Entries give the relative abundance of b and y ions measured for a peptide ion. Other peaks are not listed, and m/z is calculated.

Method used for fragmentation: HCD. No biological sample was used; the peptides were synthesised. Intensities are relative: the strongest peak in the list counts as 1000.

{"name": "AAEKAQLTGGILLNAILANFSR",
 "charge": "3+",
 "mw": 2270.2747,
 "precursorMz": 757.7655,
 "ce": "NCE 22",
 "mzs": [143.081,175.119,262.151,272.124,354.195,400.219,409.219,410.737,464.248,471.256,503.277,520.790,523.262,559.819,577.332,594.299,599.315,616.362,633.874,672.904,690.896,701.414,707.383,712.399,726.414,729.925,782.956,813.446,820.468,839.499,870.468,875.017,891.505,927.489,932.039,1005.548,1040.573,1049.089,1118.632,1153.658,1231.716,1266.742,1451.822],
 "intensities": [8,74,116,18,13,13,92,19,56,20,38,318,396,99,426,741,51,74,283,16,207,17,781,135,1000,34,401,61,554,203,25,115,246,117,32,497,189,21,140,134,55,54,15],
 "annotation": ["b2","y1","y2","b3","y6++","b4","y3","y7++","b10++","b5","y9++","b11++","y4","y10++","b12++","y5","b6","y11++","b13++","y12++","b14++","y13++","y6","b7","b15++","y14++","b16++","b8","y7","b17++","b9","b18++","y8","b10","b19++","y9","b11","b21++","y10","b12","y11","b13","b15"]}

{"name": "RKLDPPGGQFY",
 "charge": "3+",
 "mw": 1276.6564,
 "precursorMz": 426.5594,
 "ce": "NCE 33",
 "mzs": [182.081,257.161,305.687,329.150,354.214,382.724,398.287,411.235,475.264,513.314,548.799,610.367,821.463,949.521],
 "intensities": [1000,52,160,110,70,101,57,231,326,863,69,144,104,118],
 "annotation": ["y1","b4++","b5++","y2","b6++","b7++","b3","b8++","b9++","b4","b10++","b5","b8","b9"]}

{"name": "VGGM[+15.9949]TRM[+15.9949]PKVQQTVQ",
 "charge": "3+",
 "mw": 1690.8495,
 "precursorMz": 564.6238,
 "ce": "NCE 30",
 "mzs": [147.076,157.097,214.119,246.145,309.655,347.193,361.154,383.173,495.747,545.281,609.310,618.303,673.339,723.863,773.397,796.898,990.486,1089.554,1217.613],
 "intensities": [945,129,36,139,10,12,65,89,58,107,254,164,506,1000,488,33,61,77,25],
 "annotation": ["y1","b2","b3","y2","b6++","y3","b4","b7++","b9++","b10++","b11++","b6","b12++","b13++","b14++","y14++","b9","b10","b11"]}

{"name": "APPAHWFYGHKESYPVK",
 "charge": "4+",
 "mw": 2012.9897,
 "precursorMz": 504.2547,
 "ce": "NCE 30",
 "mzs": [147.113,169.097,343.234,403.208,425.737,474.246,485.732,494.267,557.928,559.944,583.623,604.309,615.974,648.325,677.843,722.372,770.883,839.412],
 "intensities": [288,272,98,39,48,44,36,270,46,261,113,99,1000,370,137,82,152,69],
 "annotation": ["y1","b2","y3","y10+++","y7++","b5","b8++","y8++","b14+++","y13+++","y14+++","y10++","y15+++","y16+++","y11++","y6","y12++","y13++"]}

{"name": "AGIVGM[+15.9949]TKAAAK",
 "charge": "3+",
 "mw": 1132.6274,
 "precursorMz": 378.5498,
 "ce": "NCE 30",
 "mzs": [129.066,147.113,218.150,242.150,244.663,289.187,295.187,341.218,360.224,368.705,387.713,397.215,423.231,446.750,488.319,494.268,503.292,531.802,589.367,736.402,774.418,793.424,845.455,892.492,916.492],
 "intensities": [148,260,114,138,3,66,25,5,147,182,3,1000,17,878,88,6,42,87,211,50,6,240,10,65,6],
 "annotation": ["b2","y1","y2","b3","y5++","y3","y6++","b4","y4","y7++","b8++","y8++","b9++","y9++","y5","b11++","y10++","y11++","y6","y7","b8","y8","b9","y9","b10"]}